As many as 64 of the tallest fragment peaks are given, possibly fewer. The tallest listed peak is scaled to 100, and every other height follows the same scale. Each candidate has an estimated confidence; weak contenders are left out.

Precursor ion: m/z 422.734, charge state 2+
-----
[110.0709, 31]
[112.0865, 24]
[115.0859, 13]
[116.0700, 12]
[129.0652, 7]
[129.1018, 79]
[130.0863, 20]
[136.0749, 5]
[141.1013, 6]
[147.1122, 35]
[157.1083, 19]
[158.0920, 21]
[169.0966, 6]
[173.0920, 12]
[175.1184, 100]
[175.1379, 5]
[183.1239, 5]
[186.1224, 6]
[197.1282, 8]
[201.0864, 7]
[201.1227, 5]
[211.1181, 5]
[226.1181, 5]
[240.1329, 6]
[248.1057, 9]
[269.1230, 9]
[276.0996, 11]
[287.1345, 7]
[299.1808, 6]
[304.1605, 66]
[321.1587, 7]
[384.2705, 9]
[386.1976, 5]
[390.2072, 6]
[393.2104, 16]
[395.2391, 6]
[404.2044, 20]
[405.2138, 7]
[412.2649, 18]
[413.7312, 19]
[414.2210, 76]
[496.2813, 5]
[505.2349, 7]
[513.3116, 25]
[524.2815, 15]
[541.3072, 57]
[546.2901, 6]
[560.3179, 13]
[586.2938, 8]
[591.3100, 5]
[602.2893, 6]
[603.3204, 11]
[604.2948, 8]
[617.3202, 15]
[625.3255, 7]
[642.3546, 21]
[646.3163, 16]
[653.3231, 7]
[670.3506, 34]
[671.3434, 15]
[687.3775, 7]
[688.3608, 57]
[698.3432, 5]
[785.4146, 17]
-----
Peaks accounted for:
R-NH3 immonium	112.09
y1-H2O	157.11
y1-NH3	158.09
y1	175.12
b2-NH3	211.12
y2-NH3	287.13
b3	299.18
y2	304.16
a4	384.27
b4-NH3	395.24
b4	412.26
prec-H2O 2+	413.73
prec-NH3 2+	414.22
a5	513.31
b5-NH3	524.28
b5	541.31
y4	546.29
y5	617.32
a6	642.35
b6-NH3	653.32
b6	670.35
y6	688.36
Putative peptide: RAALEER (0.99)
Calculated monoisotopic mass: 843.4563 Da | Intensity explained: 55% | Cleavages seen: 6 of 6 | Precursor neutral mass: 843.453 Da

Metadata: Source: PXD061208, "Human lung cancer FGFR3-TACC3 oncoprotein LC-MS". Sample species: Homo sapiens. Recorded for this sample: strain: A549; material: cell lysate immunoprecipitate; genotype: FGFR3 overexpression; extract: anti-FLAG immunoprecipitation. Protease: trypsin. Fragmentation by HCD; spectra measured on Orbitrap Exploris 480.